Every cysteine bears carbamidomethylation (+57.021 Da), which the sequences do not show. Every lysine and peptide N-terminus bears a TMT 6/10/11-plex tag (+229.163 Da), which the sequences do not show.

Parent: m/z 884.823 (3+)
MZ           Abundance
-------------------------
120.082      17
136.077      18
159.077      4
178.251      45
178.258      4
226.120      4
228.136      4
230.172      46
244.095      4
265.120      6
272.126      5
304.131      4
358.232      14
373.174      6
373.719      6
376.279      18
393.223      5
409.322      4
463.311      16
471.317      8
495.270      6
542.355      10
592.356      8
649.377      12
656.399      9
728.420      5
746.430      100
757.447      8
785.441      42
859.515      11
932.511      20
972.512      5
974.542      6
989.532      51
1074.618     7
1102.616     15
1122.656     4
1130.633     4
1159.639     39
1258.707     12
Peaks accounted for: y1+ +K 376.279, y2+ +S 463.311, y3+ +E 592.356, y4+ +G 649.377, y5+ +P 746.430, y5++ 373.719, y6+ +I 859.515, y7+ +D 974.542, y9+ +GV 1130.633, b1+ +Q 358.232, b2+ +I 471.317, b3+ +A 542.355, b4+ +N 656.399, b5+ +E 785.441, b6+ +F 932.511, b7+ +G 989.532, b8+ +L 1102.616, b9+ +G 1159.639, b10+ +V 1258.707, y5-H2O+ 728.420, b7-NH3+ 972.512, a5+ 757.447, a8+ 1074.618, internal TG 159.077, internal GLG 228.136, internal NE 244.095, internal YT 265.120, internal GVD 272.126, internal TGVD 373.174, imm. F 120.082, imm. Y 136.077, cleaved tag 230.172
Proposed sequence: QIANEFGLGVYTGVDIPGESK [high]
Modifications: only the fixed ones; Chemical formula: C114[13C]8H192N26[15N]2O37; Monoisotopic mass: 2651.4212 Da; Matched intensity: 88%; Bonds covered: 18 of 20; Protein: Penicillin-binding protein 2 (Dhaf_4348, B8FVF1); Order not shown by the fragments: Y11-T12, G13-V14

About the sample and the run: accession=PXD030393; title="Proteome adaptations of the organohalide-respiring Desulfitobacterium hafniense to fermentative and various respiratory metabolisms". Origin (species): Desulfitobacterium hafniense DCB-2. Experimental condition: strain: DCB-2; material: cells; extract: OFF-Gel peptide fraction; fraction: 01. Digestion was done with trypsin. Instrument: Orbitrap Fusion Lumos (fragmentation by HCD).